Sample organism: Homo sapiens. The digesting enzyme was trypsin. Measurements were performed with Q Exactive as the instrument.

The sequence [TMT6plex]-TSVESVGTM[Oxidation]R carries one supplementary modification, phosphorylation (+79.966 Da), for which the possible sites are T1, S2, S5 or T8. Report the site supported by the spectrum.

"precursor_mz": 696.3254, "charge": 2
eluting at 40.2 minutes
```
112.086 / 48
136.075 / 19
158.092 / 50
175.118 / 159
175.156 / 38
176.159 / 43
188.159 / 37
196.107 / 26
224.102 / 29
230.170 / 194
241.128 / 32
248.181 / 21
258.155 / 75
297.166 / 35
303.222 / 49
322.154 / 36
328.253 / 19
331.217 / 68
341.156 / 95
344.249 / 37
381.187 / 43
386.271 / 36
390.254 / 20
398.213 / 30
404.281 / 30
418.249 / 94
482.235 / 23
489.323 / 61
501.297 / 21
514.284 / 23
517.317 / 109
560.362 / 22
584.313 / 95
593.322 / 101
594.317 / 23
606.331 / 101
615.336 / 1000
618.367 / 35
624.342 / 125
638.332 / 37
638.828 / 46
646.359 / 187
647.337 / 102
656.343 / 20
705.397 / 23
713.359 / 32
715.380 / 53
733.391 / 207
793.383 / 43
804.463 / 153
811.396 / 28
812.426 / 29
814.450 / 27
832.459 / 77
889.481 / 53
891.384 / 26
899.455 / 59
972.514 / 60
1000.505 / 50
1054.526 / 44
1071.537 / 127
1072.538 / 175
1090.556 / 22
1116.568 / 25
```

The site turns out to be T8: [TMT6plex]-TSVESVGT[Phospho]M[Oxidation]R. Supporting ion data: b_5 at 733.391, b_6 at 832.459 and b_7 at 889.481. Fit: T8, not S5. The evidence from b_3 at 517.317, b_4 at 646.359 and b_5 at 733.391 fits T8 and not S2. Judged by b_3 at 517.317, b_4 at 646.359 and b_5 at 733.391, the fit is to T8 and not to T1.

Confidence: almost certain, 99%
Peak labels: 112.086 immonium R-NH3, 158.092 y_1-NH3, 175.118 y_1, 230.170 whole tag, 258.155 y_2-CH4SO, 303.222 a_1, 322.154 y_2, 331.217 b_1, 390.254 a_2, 418.249 b_2, 482.235 y_9-H3PO4²⁺, 489.323 a_3, 517.317 b_3, 618.367 a_4, 646.359 b_4, 647.337 prec-H3PO4²⁺, 705.397 a_5, 715.380 b_5-H2O, 733.391 b_5, 804.463 a_6, 814.450 b_6-H2O, 832.459 b_6, 889.481 b_7, 972.514 b_8-H3PO4